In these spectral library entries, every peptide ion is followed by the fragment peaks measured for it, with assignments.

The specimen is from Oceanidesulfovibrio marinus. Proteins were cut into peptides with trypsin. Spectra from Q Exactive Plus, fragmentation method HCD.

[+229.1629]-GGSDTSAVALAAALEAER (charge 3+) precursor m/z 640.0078
-----
(175.12, 81) "y1"
(185.13, 40)
(230.17, 184) "intact tag"
(248.18, 1000)
(287.19, 86) "b1"
(349.67, 68)
(358.67, 49)
(375.20, 46) "y3"
(376.27, 116)
(394.19, 157)
(403.20, 67)
(452.73, 176)
(488.25, 163)
(489.36, 211)
(504.24, 65) "y4"
(544.79, 52)
(551.82, 44)
(565.82, 55)
(570.32, 86)
(601.36, 49)
(615.36, 63)
(617.33, 68) "y5"
(675.90, 84)
(688.36, 107) "y6"
(691.42, 112)
(716.39, 143)
(759.40, 161) "y7"
(805.39, 208) "b7"
(817.47, 50)
(830.44, 124) "y8"
(836.47, 47)
(836.98, 570)
(845.98, 67)
(881.50, 153)
(882.00, 216)
(904.45, 42) "b8"
(904.97, 52)
(943.52, 58) "y9"
(975.49, 79) "b9"
(1014.56, 45) "y10"
-----
Reliability: 0.99

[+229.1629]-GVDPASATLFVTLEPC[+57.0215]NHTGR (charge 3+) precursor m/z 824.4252
-----
(120.08, 394) "imm F"
(175.12, 150) "y1"
(187.14, 108) "TL-CO internal"
(215.14, 105) "TL internal"
(230.17, 222) "intact tag"
(242.11, 181)
(274.10, 90)
(330.18, 128)
(369.70, 139)
(376.27, 277)
(378.71, 161)
(405.22, 325)
(421.19, 325) "y7++"
(455.74, 1000)
(464.75, 350)
(501.29, 382) "b3"
(512.29, 902)
(521.29, 187)
(570.33, 101)
(594.83, 126)
(659.39, 344)
(669.38, 219) "b5"
(672.37, 108)
(738.40, 137) "b6-H2O"
(756.41, 93) "b6"
(783.43, 93)
(789.10, 223)
(792.90, 117)
(802.76, 124)
(827.44, 159) "b7"
(841.37, 902) "y7"
(910.48, 322) "b8-H2O"
(928.49, 247) "b8"
(970.41, 320) "y8"
(1041.58, 255) "b9"
(1083.50, 234) "y9"
(1184.55, 395) "y10"
(1188.64, 138) "b10"
(1283.62, 179) "y11"
(1430.68, 134) "y12"
-----
Reliability: 0.99

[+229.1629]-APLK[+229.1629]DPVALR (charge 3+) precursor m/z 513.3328
-----
(110.07, 182)
(115.05, 98)
(120.08, 121)
(132.08, 93)
(133.04, 311)
(175.12, 228) "y1"
(184.07, 64)
(230.17, 262) "intact tag"
(248.18, 65)
(257.14, 67)
(273.21, 66) "a1"
(275.08, 68)
(276.06, 66)
(285.13, 241)
(299.10, 81)
(301.21, 129) "b1"
(333.09, 77)
(351.19, 83)
(376.27, 880)
(390.11, 62)
(414.19, 118)
(432.20, 162)
(447.31, 251)
(491.82, 85)
(492.32, 1000) "b5++"
(504.33, 504)
(545.29, 298)
(555.36, 612) "y5"
(590.38, 101) "b7++"
(601.35, 93)
(616.36, 62)
(619.35, 273)
(619.89, 66)
(625.90, 101) "b8++"
(644.35, 166)
(683.43, 77) "PLK[+229.1629]D internal"
(690.43, 64)
(690.93, 127)
(691.43, 135)
(758.40, 66)
-----
Reliability: 0.99